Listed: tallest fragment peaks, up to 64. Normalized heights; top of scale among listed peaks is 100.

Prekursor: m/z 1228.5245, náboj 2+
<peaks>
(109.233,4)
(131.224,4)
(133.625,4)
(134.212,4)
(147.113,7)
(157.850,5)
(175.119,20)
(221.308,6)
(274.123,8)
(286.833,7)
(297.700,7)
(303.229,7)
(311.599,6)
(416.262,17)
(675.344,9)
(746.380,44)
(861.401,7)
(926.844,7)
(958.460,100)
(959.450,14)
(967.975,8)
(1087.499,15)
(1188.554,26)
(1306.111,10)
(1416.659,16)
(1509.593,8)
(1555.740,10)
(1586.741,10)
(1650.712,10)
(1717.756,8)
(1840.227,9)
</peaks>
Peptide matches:
- IC(cam)NGETMSM(ox)DLTEPDAGSDLQR: moderate
- IC(cam)NGETM(ox)SMDLTEPDAGSDLQR: very low
Measured neutral mass: 2455.034 Da
Identified fragments for the first candidate: y1 (175.119) | b2 (274.123) | y3 (416.262) | y6 (675.344) | y7 (746.380) | y8 (861.401) | y9 (958.460) | y10 (1087.499) | y11 (1188.554) | y13 (1416.659) | y15-CH4SO (1586.741) | y15 (1650.712)

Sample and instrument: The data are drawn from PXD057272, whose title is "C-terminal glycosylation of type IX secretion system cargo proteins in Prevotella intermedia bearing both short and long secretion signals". Sampled organism(s): Prevotella intermedia ATCC 25611 = DSM 20706. Conditions of this sample: strain: ATCC 25611; medium: brain-heart infusion and tryptic soy broth with hemin, vitamin K and cysteine; time: 24 h growth. Proteins were cut into peptides with trypsin. Note that the instrument was Orbitrap Fusion Lumos.